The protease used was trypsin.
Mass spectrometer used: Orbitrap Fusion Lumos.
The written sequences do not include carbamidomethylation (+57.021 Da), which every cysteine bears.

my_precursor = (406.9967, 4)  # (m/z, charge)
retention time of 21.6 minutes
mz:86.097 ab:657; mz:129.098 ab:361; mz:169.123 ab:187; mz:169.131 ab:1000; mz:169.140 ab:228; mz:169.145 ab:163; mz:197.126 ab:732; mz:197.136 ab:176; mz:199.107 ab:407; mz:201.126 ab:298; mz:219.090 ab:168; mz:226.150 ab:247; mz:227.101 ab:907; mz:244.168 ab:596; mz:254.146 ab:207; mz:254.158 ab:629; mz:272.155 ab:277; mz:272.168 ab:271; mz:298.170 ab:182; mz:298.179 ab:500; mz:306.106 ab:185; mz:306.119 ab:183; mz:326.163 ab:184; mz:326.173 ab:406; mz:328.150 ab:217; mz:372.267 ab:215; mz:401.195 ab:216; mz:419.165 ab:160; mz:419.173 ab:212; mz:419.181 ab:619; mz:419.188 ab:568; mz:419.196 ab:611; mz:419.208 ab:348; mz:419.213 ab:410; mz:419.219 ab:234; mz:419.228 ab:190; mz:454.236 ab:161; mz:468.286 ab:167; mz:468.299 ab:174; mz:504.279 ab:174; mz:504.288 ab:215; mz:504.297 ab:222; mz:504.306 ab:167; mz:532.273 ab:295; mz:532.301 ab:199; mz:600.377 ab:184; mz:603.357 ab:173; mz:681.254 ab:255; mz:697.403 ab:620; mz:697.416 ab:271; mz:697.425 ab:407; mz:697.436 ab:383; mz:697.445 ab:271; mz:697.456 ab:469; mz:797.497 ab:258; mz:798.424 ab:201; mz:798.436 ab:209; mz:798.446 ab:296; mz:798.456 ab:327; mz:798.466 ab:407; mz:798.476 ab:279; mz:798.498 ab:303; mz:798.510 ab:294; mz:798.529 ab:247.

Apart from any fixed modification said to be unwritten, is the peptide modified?
Yes, as follows: oxidation on M4.

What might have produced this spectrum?
LSAM[+15.9949]LVPVTPEVKPK
Probability correct: 0.99

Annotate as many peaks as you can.
imm. L/I at 86.097, b4 at 419.196, y2 at 244.168, int PVT at 298.179, y6 at 697.425, int PEV at 326.173, b2 at 201.126, b5 at 532.273, y7 at 798.476, b3 at 272.155, int TPE at 328.150, b4-H2O at 401.195, y3 at 372.267, a5 at 504.288, b3-H2O at 254.146, y5 at 600.377, int SAM[+15.9949] at 306.119, b5-CH4SO at 468.286

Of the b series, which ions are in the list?
b2, b3, b4 and b5.

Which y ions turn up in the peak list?
y2, y3, y5, y6 and y7.